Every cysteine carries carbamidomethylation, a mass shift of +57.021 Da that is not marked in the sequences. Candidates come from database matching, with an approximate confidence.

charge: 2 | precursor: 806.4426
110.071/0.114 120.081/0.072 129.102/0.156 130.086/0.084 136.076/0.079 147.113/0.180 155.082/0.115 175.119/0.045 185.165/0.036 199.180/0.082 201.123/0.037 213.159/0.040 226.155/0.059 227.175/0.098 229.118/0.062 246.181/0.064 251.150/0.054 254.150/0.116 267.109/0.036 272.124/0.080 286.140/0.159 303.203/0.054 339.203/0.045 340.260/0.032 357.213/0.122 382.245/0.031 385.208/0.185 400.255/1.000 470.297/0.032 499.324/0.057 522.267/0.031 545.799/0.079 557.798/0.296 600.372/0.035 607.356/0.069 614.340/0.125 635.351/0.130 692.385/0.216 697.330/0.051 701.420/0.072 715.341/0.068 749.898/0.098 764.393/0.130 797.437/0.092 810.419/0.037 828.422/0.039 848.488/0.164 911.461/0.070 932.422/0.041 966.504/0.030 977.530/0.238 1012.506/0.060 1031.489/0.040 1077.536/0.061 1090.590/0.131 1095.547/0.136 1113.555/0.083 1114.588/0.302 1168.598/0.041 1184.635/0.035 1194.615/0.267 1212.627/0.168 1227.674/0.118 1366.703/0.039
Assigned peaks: {"110.071": "imm H", "120.081": "imm F", "129.102": "y1-H2O", "130.086": "y1-NH3", "147.113": "y1", "155.082": "internal PG", "185.165": "internal VL-CO", "201.123": "a2", "213.159": "internal VL", "229.118": "b2", "246.181": "y2", "251.150": "internal LH", "254.150": "internal VPG", "267.109": "internal HE", "272.124": "internal DGV", "286.140": "b3", "303.203": "y3", "357.213": "a4", "382.245": "y4-H2O", "385.208": "b4", "400.255": "y4", "499.324": "y5", "557.798": "y10++", "600.372": "y6", "607.356": "a6", "614.340": "y11++", "635.351": "b6", "692.385": "y13++", "701.420": "y7", "749.898": "y14++", "764.393": "b7", "797.437": "prec-H2O++", "848.488": "y8", "911.461": "b8", "977.530": "y9", "1012.506": "b9", "1095.547": "b10-H2O", "1113.555": "b10", "1114.588": "y10", "1184.635": "a11", "1194.615": "b11-H2O", "1212.627": "b11", "1227.674": "y11", "1366.703": "b13"}
Proposed peptide: IDGVLHEFTTVPGVK
ID confidence: 0.99
Molecular formula: C74H118N18O22 | Matched intensity: 84% | Backbone bonds with an ion: 14 of 14 | Protein match: DNA-directed RNA polymerase subunit alpha (rpoA, A0A2A2UIN2) | Stretches of unproven order: none

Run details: The proteins underwent trypsin digestion. The mass spectrometer used was Orbitrap Exploris 480, with HCD as the fragmentation method.